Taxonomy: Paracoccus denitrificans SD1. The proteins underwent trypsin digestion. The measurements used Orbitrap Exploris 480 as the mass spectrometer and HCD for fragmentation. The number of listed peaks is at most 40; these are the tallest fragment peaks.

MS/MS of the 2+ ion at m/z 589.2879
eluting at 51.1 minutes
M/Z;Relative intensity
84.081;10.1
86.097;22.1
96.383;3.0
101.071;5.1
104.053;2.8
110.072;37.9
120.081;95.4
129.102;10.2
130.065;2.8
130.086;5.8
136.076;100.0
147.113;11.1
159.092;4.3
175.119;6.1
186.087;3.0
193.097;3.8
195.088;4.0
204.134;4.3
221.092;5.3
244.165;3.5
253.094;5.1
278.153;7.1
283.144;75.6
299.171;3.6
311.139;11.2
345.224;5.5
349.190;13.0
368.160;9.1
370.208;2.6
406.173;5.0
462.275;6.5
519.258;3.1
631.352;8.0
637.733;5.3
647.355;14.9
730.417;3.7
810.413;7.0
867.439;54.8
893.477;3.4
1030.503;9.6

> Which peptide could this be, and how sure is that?
FYGYGQIAMK
Confidence: almost certain

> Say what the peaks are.
147.113,y1
278.153,y2
349.190,y3
462.275,y4
647.355,y6
810.413,y7
867.439,y8
1030.503,y9
311.139,b2
368.160,b3
129.102,y1-H2O
130.086,y1-NH3
283.144,a2
186.087,int. GQ
193.097,int. YG-CO
221.092,int. YG
299.171,int. GQI
370.208,int. GQIA
406.173,int. GYGQ
84.081,imm K-NH3
86.097,imm L/I
101.071,imm Q
104.053,imm M
120.081,imm F
136.076,imm Y

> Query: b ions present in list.
b2 and b3.

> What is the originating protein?
Asparagine synthetase domain-containing protein (Pden_3554, A1B7Y0), residues 452 to 461.